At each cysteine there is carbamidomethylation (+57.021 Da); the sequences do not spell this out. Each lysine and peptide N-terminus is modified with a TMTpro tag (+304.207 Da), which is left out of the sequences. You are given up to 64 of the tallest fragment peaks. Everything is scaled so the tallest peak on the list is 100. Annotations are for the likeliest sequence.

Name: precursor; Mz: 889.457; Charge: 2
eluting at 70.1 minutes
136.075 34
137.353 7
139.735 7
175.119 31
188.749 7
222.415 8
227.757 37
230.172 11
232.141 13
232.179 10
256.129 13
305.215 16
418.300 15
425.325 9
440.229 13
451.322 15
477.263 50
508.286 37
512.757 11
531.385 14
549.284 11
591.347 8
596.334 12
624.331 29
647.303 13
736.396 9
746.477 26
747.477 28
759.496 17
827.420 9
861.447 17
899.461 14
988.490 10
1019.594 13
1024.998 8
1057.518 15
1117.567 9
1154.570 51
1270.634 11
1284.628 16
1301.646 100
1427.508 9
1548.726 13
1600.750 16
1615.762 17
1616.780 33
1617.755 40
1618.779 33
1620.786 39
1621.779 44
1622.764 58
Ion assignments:
175.119 y1+
232.141 y2+
508.286 y4+
736.396 y6+
899.461 y7+
1057.518 y9+
1154.570 y10+
1301.646 y11+
477.263 b2+
624.331 b3+
1270.634 b9+
1284.628 y11-NH3+
861.447 b6-H2O+
596.334 a3+
256.129 PGT internal
647.303 PGTYVE internal
136.075 Y immonium
305.215 cleaved tag
Possible sequences:
- GDFPGTYVEYIGR | 99%
Modified residues: only the fixed ones
Elemental formula: C76[13C]7H121N17[15N]2O24
Calculated mass: 1776.9007 Da
Explained intensity: 44%
Bond coverage: 8 of 12
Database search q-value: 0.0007
Protein: Phosphatidylinositol 3-kinase regulatory subunit alpha (PIK3R1, P27986)
Organism: Homo sapiens

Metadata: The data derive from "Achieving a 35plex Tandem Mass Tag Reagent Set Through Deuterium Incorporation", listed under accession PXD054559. This one is from Homo sapiens. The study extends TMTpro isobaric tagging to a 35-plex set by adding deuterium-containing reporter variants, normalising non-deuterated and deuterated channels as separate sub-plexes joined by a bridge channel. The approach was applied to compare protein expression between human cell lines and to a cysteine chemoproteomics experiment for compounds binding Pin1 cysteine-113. Peptides were produced with trypsin as the protease. Dissociation method: HCD.